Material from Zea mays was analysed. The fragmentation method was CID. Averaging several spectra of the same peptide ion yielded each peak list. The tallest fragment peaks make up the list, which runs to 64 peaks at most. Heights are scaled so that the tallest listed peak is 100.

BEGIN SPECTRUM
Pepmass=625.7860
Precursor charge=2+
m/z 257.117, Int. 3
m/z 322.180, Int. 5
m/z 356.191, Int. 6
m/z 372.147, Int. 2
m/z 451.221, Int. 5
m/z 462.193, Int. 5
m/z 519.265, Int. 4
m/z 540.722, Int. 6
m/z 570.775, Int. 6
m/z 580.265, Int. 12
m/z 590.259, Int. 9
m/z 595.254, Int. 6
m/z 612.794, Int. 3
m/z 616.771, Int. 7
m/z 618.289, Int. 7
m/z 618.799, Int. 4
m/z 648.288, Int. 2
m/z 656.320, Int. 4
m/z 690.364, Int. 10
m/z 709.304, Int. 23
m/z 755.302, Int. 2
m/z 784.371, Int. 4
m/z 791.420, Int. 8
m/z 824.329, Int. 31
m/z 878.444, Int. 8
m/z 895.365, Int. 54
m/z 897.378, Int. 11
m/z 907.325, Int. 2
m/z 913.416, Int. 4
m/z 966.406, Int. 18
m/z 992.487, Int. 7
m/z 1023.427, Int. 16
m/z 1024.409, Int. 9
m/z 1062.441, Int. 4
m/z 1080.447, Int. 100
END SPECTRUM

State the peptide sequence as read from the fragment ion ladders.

The precursor at m/z 625.7860, charge 2+, has a neutral mass of 1249.557 Da.

y series from the C-terminal end, starting value H2O + H+ (19.018):
y2 322.180: +303.162 = a gap that could be F + R
y3 451.221: +129.041 = E
y4 580.265: +129.044 = E
y5 709.304: +129.039 = E
y6 824.329: +115.025 = D
y7 895.365: +71.036 = A
y8 966.406: +71.041 = A
y9 1023.427: +57.021 = G
y10 1080.447: +57.020 = G
Remaining mass between the last y ion and MH+: 170.12 = a gap that could be A + V, or G + L/I

What the steps support is [gap 170.12]GGAADEEE[gap 303.162]; they leave the rest open.

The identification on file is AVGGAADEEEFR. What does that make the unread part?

AV accounts for the 170.12 gap (calc. 170.106).
FR accounts for the 303.162 gap (calc. 303.170).
The whole peptide comes to 1249.557 Da, against 1249.557 measured.

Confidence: 0.99
Matched peaks:
m/z 322.180: y2
m/z 451.221: y3
m/z 580.265: y4
m/z 709.304: y5
m/z 824.329: y6
m/z 895.365: y7
m/z 966.406: y8
m/z 1023.427: y9
m/z 1080.447: y10
m/z 540.722: y10^2
m/z 590.259: y11^2
m/z 356.191: b5
m/z 1062.441: y10-H2O
m/z 616.771: p-H2O^2
m/z 257.117: int. GGAA